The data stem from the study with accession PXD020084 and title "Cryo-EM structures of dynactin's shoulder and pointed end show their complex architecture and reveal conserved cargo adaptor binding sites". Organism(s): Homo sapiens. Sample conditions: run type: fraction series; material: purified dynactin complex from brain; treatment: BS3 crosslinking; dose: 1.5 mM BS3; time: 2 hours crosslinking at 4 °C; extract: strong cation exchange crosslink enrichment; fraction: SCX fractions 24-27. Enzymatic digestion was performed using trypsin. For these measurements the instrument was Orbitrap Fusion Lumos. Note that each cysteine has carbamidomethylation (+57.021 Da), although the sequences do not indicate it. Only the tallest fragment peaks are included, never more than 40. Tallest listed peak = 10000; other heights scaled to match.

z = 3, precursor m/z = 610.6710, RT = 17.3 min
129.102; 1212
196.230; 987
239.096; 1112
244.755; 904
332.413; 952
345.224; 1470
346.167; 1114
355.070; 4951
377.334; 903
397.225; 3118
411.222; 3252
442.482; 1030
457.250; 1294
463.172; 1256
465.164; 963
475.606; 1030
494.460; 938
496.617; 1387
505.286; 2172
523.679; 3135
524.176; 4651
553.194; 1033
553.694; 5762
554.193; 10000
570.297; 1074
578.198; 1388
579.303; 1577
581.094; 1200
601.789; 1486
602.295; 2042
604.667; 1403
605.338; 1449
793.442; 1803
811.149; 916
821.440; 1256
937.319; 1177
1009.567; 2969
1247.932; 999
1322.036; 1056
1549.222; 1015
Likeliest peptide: GRKDHNIPQESPKPVK (toss-up)
Precursor neutral mass: 1828.991 Da
Matched peaks: y9 1009.57, y9++ 505.29, b4 457.25, b7 821.44, b7++ 411.22, y1-H2O 129.10, b6-NH3++ 346.17, a7 793.44, p-H2O+++ 604.67